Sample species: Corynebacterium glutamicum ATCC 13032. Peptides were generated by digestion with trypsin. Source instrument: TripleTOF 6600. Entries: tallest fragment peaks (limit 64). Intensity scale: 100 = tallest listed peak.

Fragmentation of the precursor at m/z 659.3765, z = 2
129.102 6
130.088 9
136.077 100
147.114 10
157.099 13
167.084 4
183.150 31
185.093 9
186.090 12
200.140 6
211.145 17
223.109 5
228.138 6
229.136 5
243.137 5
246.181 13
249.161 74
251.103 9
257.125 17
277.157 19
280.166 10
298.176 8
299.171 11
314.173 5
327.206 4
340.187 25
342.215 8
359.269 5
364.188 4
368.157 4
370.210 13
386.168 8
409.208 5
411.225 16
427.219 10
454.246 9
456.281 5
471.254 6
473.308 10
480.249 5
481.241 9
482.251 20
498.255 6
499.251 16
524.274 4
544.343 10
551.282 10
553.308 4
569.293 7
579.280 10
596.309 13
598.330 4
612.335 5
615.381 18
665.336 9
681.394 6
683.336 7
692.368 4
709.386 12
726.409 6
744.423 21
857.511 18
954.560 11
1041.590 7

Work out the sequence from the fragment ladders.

The precursor is at m/z 659.3765, its charge is 2+, and its neutral mass is 1316.738 Da.

From the C-terminus, the y series, with water plus one proton (19.018) as its origin:
y1 147.114: +128.096 = K
y2 246.181: +99.067 = V
y3 359.269: +113.088 = L/I
y4 473.308: +114.039 = N
y5 544.343: +71.035 = A
y6 615.381: +71.038 = A
y7 744.423: +129.042 = E
y8 857.511: +113.088 = L/I
y9 954.560: +97.049 = P
y10 1041.590: +87.030 = S
Interval from the last y ion to the full peptide (MH+): 276.16 = a gap that could be L/I + Y

We read the b series from the N-terminus, starting from a proton (1.007):
b2 277.157: +276.150 = a gap that could be L/I + Y
b3 364.188: +87.031 = S

The steps fix <276.150>SPLEAANLVK, where a mass stands for residues that they leave open. Read L as L or I.

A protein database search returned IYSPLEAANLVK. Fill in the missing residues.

276.150 = IY (calculated 276.147)
Total: 1316.734 Da calculated, 1316.738 Da from the precursor.

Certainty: high
Fragment assignments: 129.10 y1-H2O | 130.09 y1-NH3 | 136.08 imm Y | 147.11 y1 | 157.10 SP-CO internal | 183.15 PL-CO internal | 185.09 SP internal | 211.15 PL internal | 223.11 YS-CO internal | 246.18 y2 | 249.16 a2 | 251.10 YS internal | 257.13 AAN internal | 277.16 b2 | 280.17 SPL-H2O internal | 298.18 SPL internal | 299.17 ANL internal | 314.17 LEA internal | 340.19 PLE internal | 359.27 y3 | 364.19 b3 | 370.21 AANL internal | 386.17 EAAN internal | 411.23 PLEA internal | 427.22 SPLE internal | 456.28 y4-NH3 | 473.31 y4 | 544.34 y5 | 615.38 y6 | 726.41 y7-H2O | 744.42 y7 | 857.51 y8 | 954.56 y9 | 1041.59 y10